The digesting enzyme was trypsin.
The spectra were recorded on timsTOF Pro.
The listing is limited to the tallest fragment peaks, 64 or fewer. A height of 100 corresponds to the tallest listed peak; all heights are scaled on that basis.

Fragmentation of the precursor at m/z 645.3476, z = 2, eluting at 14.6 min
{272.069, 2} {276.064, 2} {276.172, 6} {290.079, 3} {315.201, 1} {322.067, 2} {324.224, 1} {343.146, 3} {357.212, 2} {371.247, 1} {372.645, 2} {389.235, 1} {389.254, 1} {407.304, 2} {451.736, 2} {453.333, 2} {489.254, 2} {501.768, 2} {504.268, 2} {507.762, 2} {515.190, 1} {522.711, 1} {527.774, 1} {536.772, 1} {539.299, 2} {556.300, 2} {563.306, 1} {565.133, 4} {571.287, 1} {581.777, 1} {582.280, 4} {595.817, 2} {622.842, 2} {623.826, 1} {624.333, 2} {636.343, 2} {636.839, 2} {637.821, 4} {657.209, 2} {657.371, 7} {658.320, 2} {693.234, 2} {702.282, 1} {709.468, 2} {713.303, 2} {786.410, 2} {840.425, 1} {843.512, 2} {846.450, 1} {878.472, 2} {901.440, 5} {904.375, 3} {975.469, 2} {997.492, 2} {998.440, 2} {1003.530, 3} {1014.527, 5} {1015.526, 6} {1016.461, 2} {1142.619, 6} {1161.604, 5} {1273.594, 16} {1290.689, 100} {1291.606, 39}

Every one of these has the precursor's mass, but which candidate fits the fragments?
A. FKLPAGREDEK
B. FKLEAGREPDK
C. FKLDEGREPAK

C, that is, FKLDEGREPAK. The b and y ions that match come to 6 for A, 6 for B and 11 for C.

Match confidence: 99%
Fragment ions: 315.201 y3; 657.371 y6; 786.410 y7; 901.440 y8; 1014.527 y9; 507.762 y9^2; 1142.619 y10; 276.172 b2; 389.254 b3; 846.450 b7; 536.772 b9^2; 997.492 y9-NH3; 563.306 y10-NH3^2; 371.247 b3-H2O; 527.774 b9-H2O^2; 636.343 prec-H2O^2; 636.839 prec-NH3^2; 1015.526 y9 M+1